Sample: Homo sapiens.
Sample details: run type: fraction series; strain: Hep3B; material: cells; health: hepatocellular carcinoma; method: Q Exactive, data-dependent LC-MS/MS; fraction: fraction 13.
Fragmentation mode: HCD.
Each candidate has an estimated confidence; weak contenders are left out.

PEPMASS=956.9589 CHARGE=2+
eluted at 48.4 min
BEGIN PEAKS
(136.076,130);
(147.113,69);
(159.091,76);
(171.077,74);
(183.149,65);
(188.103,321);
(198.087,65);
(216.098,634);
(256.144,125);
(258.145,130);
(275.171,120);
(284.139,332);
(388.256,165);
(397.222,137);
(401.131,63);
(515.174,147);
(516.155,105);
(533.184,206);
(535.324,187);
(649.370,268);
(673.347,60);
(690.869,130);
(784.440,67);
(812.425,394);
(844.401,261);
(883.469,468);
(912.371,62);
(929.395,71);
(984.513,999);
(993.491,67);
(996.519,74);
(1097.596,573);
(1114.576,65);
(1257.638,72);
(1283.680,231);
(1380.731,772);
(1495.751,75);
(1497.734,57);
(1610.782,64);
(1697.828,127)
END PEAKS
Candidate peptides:
1. NTSDDPWLTAYNFLQK (prob. 99%)
Precursor mass error: +1.5 ppm
Bond coverage: 14 of 15
Protein: Phospholipase A-2-activating protein (PLAA, Q9Y263)
Position in protein: 421-436
Annotated peaks:
y1	147.113
y2	275.171
y3	388.256
y4	535.324
y5	649.370
y6	812.425
y7	883.469
y8	984.513
y9	1097.596
y10	1283.680
y11	1380.731
y11(2+)	690.869
y12	1495.751
y13	1610.782
y14	1697.828
b2	216.098
b5	533.184
b8	929.395
y2-NH3	258.145
b2-H2O	198.087
b4-NH3	401.131
b5-H2O	515.174
b5-NH3	516.155
b8-NH3	912.371
a2	188.103
internal PW-CO	256.144
internal PW	284.139
internal PWL	397.222
Y immonium	136.076
W immonium	159.091